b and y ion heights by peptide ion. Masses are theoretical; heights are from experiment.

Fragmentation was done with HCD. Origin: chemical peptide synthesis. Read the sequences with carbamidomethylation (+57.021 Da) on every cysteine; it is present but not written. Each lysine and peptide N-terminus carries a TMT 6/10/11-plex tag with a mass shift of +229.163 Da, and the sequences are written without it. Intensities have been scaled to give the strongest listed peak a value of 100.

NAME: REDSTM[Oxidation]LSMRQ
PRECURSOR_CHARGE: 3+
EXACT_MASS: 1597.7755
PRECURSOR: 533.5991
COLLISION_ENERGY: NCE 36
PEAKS
picco 147.076: 11 <y_1>
picco 193.639: 2 <b_1 2+>
picco 258.161: 5 <b_2 2+>
picco 303.178: 2 <y_2>
picco 315.674: 100 <b_3 2+>
picco 359.190: 6 <b_4 2+>
picco 409.714: 5 <b_5 2+>
picco 434.218: 5 <y_3>
picco 483.232: 6 <b_6 2+>
picco 521.250: 20 <y_4>
picco 539.774: 3 <b_7 2+>
picco 583.290: 7 <b_8 2+>
picco 630.341: 2 <b_3>
picco 634.334: 14 <y_5>
picco 648.810: 2 <b_9 2+>
picco 717.373: 9 <b_4>
picco 781.370: 2 <y_6>
picco 818.421: 4 <b_5>
picco 969.449: 5 <y_8>

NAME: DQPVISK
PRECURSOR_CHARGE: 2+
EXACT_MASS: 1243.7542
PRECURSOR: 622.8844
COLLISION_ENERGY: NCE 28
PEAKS
picco 345.197: 82 <b_1>
picco 376.276: 18 <y_1>
picco 386.760: 1 <y_5 2+>
picco 450.789: 2 <y_6 2+>
picco 463.308: 38 <y_2>
picco 473.256: 100 <b_2>
picco 570.308: 6 <b_3>
picco 576.392: 24 <y_3>
picco 669.377: 19 <b_4>
picco 675.460: 7 <y_4>
picco 772.513: 75 <y_5>
picco 782.461: 17 <b_5>
picco 869.493: 5 <b_6>
picco 900.572: 23 <y_6>

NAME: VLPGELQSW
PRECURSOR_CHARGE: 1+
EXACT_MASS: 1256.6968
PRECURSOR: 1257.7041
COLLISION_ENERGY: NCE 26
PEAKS
picco 329.239: 36 <b_1>
picco 420.188: 3 <y_3>
picco 442.323: 100 <b_2>
picco 539.375: 3 <b_3>
picco 596.397: 4 <b_4>
picco 725.440: 36 <b_5>
picco 816.389: 68 <y_7>
picco 838.524: 28 <b_6>
picco 929.473: 25 <y_8>
picco 966.582: 29 <b_7>
picco 1053.614: 20 <b_8>